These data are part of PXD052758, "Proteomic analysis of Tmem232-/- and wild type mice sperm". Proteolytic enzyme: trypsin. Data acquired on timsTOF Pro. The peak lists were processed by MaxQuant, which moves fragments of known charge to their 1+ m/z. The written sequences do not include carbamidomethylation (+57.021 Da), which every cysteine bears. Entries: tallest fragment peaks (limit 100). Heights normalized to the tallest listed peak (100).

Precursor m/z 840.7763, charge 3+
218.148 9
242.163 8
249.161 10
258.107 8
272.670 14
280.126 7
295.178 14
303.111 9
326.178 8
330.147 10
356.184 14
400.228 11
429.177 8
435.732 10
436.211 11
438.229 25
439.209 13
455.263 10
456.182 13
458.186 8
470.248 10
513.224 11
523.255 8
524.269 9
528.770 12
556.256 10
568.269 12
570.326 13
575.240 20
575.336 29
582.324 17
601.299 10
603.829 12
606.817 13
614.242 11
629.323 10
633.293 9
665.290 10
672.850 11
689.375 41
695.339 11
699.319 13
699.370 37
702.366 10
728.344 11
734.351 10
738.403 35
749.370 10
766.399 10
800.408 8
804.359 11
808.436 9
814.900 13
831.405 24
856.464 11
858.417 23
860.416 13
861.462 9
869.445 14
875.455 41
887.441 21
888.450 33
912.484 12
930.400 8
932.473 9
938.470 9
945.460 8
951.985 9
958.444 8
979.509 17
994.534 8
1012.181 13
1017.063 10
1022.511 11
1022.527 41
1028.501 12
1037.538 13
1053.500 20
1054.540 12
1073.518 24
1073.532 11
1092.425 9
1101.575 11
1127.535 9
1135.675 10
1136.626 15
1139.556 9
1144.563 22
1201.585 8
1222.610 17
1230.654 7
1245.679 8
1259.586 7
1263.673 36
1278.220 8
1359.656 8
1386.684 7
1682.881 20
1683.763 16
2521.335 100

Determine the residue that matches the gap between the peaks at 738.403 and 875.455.
The difference is 137.052, which corresponds to histidine (H), residue mass 137.059.

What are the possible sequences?
KIDNVETSWALGAIFHYIDSLK
Probability correct: 0.99
Next best: none close

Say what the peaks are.
575.336 -> y5 | 738.403 -> y6 | 875.455 -> y7 | 438.229 -> y7²⁺ | 1022.527 -> y8 | 603.829 -> y10²⁺ | 1263.673 -> y11 | 570.326 -> b5 | 699.370 -> b6 | 800.408 -> b7 | 887.441 -> b8 | 1073.532 -> b9 | 1144.563 -> b10 | 629.323 -> b11²⁺ | 1245.679 -> y11-H2O | 808.436 -> y14-H2O²⁺ | 869.445 -> b8-H2O | 1127.535 -> b10-NH3 | 458.186 -> DNVE internal

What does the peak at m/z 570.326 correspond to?
Identity of m/z 570.326: b5 - the first 5 residues (KIDNV), charge 1+.

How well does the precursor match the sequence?
m/z (calc) = 840.7760; error = +0.4 ppm.

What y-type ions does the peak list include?
y5, y6, y7, y8, y10 and y11.

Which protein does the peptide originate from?
Ectonucleoside triphosphate diphosphohydrolase 6 (Entpd6, Q3U0P5), residues 427 to 448.